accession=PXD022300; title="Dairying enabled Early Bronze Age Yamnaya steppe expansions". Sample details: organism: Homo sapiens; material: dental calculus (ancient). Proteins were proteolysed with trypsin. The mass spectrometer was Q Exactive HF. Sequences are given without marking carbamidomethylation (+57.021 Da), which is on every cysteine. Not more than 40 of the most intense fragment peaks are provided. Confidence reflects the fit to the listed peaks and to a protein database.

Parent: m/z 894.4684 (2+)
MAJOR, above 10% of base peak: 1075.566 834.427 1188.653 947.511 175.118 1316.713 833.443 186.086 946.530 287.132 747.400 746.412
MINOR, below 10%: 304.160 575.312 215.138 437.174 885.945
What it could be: {"GQTGQQLQLSTASALQ[Deamidated]R": 0.98}
Monoisotopic mass: 1786.9173 Da; Precursor error: +2.7 ppm; Neutral mass: 1786.922 Da; Residues the ladder does not order: G1-Q2, G4-Q5, T11-A12, S13-L15
What each peak is:
* 1075.566 = y10
* 834.427 = y8
* 1188.653 = y11
* 947.511 = y9
* 175.118 = y1
* 1316.713 = y12
* 186.086 = b2
* 287.132 = b3
* 747.400 = y7
* 304.160 = y2
* 575.312 = y5
* 885.945 = precursor-NH3++